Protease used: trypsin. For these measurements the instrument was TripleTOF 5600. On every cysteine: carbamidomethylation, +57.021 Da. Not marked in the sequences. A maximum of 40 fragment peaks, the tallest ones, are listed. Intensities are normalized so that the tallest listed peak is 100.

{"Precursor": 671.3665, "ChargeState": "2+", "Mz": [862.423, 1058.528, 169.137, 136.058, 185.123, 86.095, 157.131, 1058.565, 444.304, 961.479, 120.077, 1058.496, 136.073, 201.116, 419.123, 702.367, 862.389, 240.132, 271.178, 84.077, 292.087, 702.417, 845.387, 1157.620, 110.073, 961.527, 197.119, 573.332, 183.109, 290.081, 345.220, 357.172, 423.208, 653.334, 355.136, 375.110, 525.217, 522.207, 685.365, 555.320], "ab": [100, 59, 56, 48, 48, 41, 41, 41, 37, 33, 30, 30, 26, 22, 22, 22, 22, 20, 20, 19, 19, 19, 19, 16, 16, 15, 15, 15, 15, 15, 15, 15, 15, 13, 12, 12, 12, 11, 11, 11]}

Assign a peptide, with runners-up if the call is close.
AIVPVCEEVGIR
Reliability: 99%

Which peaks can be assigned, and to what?
86.095 [imm. L/I], 157.131 [a2], 271.178 [y2-NH3], 345.220 [y3], 419.123 [internal CEE], 555.320 [y5-H2O], 573.332 [y5], 702.367 [y6], 845.387 [y7-NH3], 862.423 [y7], 961.479 [y8], 1058.528 [y9], 1157.620 [y10]